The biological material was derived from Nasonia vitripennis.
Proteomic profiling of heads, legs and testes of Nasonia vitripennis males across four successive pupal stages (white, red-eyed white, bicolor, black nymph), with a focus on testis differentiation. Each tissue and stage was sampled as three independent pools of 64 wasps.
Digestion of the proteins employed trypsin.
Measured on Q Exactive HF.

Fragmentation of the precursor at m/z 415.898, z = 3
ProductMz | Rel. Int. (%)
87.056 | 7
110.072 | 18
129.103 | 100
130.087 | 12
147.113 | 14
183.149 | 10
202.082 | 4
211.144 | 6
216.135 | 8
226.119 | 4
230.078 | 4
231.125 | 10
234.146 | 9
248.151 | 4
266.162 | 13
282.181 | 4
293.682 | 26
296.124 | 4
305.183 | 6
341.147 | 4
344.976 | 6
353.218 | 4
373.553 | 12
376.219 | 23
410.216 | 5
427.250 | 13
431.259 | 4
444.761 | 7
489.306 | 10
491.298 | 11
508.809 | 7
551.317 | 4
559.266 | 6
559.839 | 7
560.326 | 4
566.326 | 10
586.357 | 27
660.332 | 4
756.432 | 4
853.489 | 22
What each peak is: 147.113 is y(1) +K, 234.146 is y(2) +S, 305.183 is y(3) +A, 376.219 is y(4) +A, 489.306 is y(5) +I, 586.357 is y(6) +P, 293.682 is y(6)++, 444.761 is y(9)++ +SSK, 508.809 is y(10)++ +K, 566.326 is y(11)++ +D, 230.078 is b(2) +ND, 660.332 is b(6), 129.103 is y(1)-H2O, 130.087 is y(1)-NH3, 216.135 is y(2)-H2O, 341.147 is b(3)-NH3, 87.056 is a(1), 202.082 is a(2), 183.149 is int PI-CO, 211.144 is int PI, 282.181 is int PIA, 353.218 is int PIAA, 431.259 is int KSSK
Call: NDKSSKPIAASK
Match confidence: confident, 99%
Chemical formula: C52H92N16O19 | Theoretical neutral mass: 1244.6725 Da | Matched intensity: 68% | Bond coverage: 9 of 11 | Neutral mass: 1244.672 Da | Order not fixed by the main ion series: S4-K6